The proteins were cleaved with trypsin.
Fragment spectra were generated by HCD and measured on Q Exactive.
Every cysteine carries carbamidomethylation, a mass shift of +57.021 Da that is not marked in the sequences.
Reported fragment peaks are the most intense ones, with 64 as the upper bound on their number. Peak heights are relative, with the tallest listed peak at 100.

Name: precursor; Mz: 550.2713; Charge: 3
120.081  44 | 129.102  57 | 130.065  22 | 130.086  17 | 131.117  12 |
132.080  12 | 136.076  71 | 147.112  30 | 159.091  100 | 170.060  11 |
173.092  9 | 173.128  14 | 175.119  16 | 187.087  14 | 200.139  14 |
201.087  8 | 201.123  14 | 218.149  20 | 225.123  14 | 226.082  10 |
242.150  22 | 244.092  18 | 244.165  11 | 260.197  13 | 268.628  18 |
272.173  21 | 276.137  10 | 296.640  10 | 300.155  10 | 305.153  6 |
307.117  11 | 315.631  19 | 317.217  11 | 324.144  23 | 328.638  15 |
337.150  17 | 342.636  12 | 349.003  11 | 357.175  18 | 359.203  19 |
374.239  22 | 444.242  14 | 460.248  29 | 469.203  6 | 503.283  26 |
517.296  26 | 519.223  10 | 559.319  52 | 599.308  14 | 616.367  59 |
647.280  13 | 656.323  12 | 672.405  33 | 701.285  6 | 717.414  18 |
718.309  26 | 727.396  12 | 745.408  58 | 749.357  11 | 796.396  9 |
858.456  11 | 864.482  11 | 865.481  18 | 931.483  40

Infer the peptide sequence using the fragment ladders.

Precursor at m/z 550.2713 and 3+, hence neutral mass 1647.792 Da.

y series | from C-terminus | start H2O + H+ (19.018):
y1 147.112: +128.094 = K
y2 260.197: +113.085 = L/I
y3 374.239: +114.042 = N
y4 503.283: +129.044 = E
y5 616.367: +113.084 = L/I
y6 745.408: +129.041 = E
y7 931.483: +186.075 = W
What is left from the last y ion to MH+: 717.32 = a gap (residues unknown)

b ladder (N-terminus first), start = proton (1.007):
b2 276.137: +275.130 = possibly F + Q, or K + M(+15.99) (order not shown)
b4 519.223: +243.086 = possibly D + Q, or E + N, or G + W (order not shown)
b5 647.280: +128.057 = Q

Joining the ladders at b 647.280 and y 931.483: 71.04 = A

Partial sequence: <gap 275.130><gap 243.086>QAWELENLK. Read L as L or I.

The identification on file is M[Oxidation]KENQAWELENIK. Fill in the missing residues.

275.130 Da is M[Oxidation]K, whose residues add up to 275.130.
243.086 Da is EN, whose residues add up to 243.086.
Peptide mass: 1647.793 Da (calculated).

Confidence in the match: very high
Ion assignments:
| m/z | ion |
|---|---|
| 129.102 | y1-18 |
| 130.086 | y1-17 |
| 147.112 | y1 |
| 159.091 | Imm-W |
| 260.197 | y2 |
| 276.137 | b2 |
| 315.631 | b5-17(2+) |
| 324.144 | b5(2+) |
| 357.175 | internal LEN |
| 374.239 | y3 |
| 503.283 | y4 |
| 519.223 | b4 |
| 616.367 | y5 |
| 647.280 | b5 |
| 701.285 | b6-17 |
| 727.396 | y6-18 |
| 745.408 | y6 |
| 931.483 | y7 |